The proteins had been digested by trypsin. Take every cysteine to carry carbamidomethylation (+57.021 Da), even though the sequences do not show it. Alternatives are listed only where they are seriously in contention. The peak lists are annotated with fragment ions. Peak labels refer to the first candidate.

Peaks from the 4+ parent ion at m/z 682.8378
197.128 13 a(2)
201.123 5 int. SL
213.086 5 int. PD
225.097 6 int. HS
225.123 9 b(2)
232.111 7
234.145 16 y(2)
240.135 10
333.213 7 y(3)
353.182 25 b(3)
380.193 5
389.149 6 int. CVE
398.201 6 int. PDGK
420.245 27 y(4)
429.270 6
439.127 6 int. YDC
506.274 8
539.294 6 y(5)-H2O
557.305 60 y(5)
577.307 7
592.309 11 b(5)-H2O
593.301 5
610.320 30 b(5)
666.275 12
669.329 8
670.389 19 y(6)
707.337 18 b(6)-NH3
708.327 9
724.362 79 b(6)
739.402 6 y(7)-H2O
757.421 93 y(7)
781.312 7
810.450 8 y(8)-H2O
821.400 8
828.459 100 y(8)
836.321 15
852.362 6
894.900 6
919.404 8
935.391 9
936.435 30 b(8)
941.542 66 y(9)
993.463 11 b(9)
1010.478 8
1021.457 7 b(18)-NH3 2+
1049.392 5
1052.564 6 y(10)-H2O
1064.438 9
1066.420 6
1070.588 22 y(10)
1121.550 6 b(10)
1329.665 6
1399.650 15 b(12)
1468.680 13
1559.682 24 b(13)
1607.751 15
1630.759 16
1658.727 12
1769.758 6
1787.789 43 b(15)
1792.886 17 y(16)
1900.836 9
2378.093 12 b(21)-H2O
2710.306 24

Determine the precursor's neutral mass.
A neutral mass of 2727.322 Da follows from (m/z − 1.00728) × 4.

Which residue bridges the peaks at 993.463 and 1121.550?
gap=128.087; residue=lysine (K); residue mass=128.095

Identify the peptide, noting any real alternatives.
[Gln->pyro-Glu]-QLQKENPDGKYDCVELASLHSVSK (confidence 99%)

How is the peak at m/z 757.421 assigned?
Peak at m/z 757.421, assigned y(7): the last 7 residues (SLHSVSK), charge 1+.

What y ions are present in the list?
y2, y3, y4, y5, y6, y7, y8, y9, y10 and y16.

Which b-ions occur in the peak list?
b2, b3, b5, b6, b8, b9, b10, b12, b13 and b15.